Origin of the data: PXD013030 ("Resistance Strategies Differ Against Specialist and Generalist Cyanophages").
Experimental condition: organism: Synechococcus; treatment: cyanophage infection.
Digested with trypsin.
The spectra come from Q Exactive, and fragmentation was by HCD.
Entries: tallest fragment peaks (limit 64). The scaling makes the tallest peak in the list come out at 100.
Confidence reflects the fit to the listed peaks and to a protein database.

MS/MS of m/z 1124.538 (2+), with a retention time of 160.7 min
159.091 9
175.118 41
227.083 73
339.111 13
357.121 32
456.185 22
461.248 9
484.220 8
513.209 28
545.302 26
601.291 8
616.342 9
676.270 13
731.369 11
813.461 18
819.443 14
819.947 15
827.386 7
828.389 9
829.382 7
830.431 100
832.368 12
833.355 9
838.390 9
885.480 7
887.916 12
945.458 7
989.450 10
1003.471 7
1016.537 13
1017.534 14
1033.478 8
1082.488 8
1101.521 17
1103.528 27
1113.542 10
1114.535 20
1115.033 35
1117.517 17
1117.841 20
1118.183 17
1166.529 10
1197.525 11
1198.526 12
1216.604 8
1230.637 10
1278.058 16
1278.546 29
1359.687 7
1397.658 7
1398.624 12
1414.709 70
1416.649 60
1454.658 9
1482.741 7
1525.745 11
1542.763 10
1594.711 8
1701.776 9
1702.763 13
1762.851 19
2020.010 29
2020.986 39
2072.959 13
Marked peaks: 175.118 y1 | 545.302 y4 | 731.369 y6 | 830.431 y7 | 945.458 y8 | 1103.528 y10 | 1216.604 y11 | 1414.709 y13 | 1525.745 y14-NH3 | 1542.763 y14 | 1762.851 y16
Peptide: MPSAVGYQPTLGTDVGELQER (strong)
Modifications: none; Calculated monoisotopic mass: 2247.0841 Da; Bonds covered: 10 of 20; Precursor neutral mass: 2247.061 Da; Residues the ladder does not order: M1-V5, G6-Y7, P9-T10, G12-T13, G16-E17, L18-E20